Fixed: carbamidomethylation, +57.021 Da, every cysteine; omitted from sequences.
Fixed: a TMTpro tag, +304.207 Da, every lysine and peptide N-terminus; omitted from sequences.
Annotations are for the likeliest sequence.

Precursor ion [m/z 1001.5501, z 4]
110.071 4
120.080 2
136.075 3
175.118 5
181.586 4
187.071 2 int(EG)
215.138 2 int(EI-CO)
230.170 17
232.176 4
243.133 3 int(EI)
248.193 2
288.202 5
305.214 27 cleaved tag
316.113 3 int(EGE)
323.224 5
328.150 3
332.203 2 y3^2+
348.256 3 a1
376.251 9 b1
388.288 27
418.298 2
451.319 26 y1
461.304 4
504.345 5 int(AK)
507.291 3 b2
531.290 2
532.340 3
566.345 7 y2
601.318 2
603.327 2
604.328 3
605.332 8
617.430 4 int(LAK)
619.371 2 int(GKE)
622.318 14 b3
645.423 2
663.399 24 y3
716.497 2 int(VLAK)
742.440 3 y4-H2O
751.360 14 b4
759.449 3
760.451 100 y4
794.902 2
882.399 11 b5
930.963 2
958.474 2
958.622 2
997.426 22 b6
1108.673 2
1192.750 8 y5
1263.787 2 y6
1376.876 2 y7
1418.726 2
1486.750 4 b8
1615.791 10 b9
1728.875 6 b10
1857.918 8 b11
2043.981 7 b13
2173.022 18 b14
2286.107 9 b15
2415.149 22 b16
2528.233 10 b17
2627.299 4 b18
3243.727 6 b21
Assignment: AMDEMN[Deamidated]GKEIEGEEIEIVLAKPPDK
Estimated probability: 99%
Mass error: +0.6 ppm
Explained intensity: 76%
Bond coverage: 22 of 24
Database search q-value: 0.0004
Protein match: Heterogeneous nuclear ribonucleoprotein Q (Hnrnpr, Q8VHM5)
Taxon: Mus musculus
Observed mass: 4002.171 Da

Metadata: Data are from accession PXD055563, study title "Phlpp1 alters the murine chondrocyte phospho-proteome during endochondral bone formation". Species: Mus musculus. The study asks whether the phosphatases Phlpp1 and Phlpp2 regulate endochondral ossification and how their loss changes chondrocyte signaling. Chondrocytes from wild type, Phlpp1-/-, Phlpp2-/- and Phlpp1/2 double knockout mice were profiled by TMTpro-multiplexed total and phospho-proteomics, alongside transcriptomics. The sample: material: chondrocytes; extract: total protein (unenriched); fraction: 09. The protease used was trypsin. Instrument | Orbitrap Fusion Lumos.